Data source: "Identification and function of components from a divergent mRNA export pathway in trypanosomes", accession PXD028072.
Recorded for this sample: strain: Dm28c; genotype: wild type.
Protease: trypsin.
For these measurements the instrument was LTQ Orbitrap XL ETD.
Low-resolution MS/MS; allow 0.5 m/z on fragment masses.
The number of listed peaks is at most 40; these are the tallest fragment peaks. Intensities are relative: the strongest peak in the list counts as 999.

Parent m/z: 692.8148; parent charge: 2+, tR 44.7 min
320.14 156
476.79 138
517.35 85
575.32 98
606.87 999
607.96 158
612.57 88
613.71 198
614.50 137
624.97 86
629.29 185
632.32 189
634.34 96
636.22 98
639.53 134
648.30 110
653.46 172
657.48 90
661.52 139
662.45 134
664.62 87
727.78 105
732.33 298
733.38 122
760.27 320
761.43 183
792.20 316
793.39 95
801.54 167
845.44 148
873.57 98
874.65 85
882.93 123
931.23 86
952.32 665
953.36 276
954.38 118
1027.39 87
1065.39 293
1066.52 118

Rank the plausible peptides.
TAFLC(+57.02)C(+57.02)DIQEK - confident, 99%

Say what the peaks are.
606.87 -> y9++, 952.32 -> y7, 792.20 -> y6, 1065.39 -> y8, 953.36 -> y7 isotope, 632.32 -> y5, 320.14 -> b3, 476.79 -> y7++, 1066.52 -> y8 isotope, 793.39 -> y6 isotope, 517.35 -> y4

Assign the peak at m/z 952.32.
The peak at m/z 952.32 belongs to y7, i.e. the last 7 residues (CCDIQEK), charge 1+.

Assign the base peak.
m/z 606.87, ion y9++, the last 9 residues (FLCCDIQEK), charge 2+.

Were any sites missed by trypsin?
Missed sites: 0.

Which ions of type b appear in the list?
b3.